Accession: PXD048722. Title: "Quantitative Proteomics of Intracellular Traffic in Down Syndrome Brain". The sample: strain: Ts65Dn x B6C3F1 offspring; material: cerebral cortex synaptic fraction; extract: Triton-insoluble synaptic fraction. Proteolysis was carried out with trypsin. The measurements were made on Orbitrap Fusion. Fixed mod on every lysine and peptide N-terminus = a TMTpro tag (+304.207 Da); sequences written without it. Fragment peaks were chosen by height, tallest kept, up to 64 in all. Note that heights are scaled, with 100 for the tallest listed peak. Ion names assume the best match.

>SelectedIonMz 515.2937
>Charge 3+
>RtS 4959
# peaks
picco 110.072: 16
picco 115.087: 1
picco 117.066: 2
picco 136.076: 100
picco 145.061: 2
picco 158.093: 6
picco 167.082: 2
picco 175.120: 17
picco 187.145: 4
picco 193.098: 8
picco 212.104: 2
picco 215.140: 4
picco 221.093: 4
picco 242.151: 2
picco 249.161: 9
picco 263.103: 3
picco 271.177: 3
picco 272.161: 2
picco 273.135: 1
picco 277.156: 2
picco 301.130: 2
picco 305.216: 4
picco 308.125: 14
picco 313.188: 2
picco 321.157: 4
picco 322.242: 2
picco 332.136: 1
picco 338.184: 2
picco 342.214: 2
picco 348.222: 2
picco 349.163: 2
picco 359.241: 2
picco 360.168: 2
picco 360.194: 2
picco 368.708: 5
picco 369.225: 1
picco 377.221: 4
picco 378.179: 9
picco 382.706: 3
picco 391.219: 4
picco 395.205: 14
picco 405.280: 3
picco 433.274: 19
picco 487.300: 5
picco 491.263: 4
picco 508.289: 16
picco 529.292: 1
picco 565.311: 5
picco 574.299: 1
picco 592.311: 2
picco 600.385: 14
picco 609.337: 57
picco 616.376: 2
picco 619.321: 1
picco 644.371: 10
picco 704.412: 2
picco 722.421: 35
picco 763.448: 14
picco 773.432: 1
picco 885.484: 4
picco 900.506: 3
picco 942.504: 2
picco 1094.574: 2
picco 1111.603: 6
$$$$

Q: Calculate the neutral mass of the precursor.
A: Using (m/z − 1.00728) × 3, the mass is 1542.859 Da.

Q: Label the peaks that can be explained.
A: 175.120 y1 +R, 359.241 y3 +AL, 487.300 y4 +Q, 600.385 y5 +L, 763.448 y6 +Y, 900.506 y7 +H, 1111.603 y9 +PN, 433.274 b1 +Q, 644.371 b3 +PN, 391.219 b4 2+ +H, 529.292 b6 2+ +YL, 158.093 y1-NH3, 271.177 y2-NH3, 342.214 y3-NH3, 1094.574 y9-NH3, 382.706 b4-NH3 2+, 405.280 a1, 616.376 a3, 212.104 PN internal, 242.151 LQ internal, 249.161 YL-CO internal, 273.135 HY-CO internal, 277.156 YL internal, 301.130 HY internal, 313.188 LQA internal, 349.163 PNH internal, 110.072 Imm-H, 136.076 Imm-Y, 305.216 whole tag

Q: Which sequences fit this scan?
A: QPNHYLQALR
Confidence: 99%

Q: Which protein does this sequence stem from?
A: Copine-6 (Cpne6, Q9Z140), residues 333 to 342.

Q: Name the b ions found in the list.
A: b1, b3, b4 and b6.

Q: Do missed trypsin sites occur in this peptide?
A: Missed sites: 0.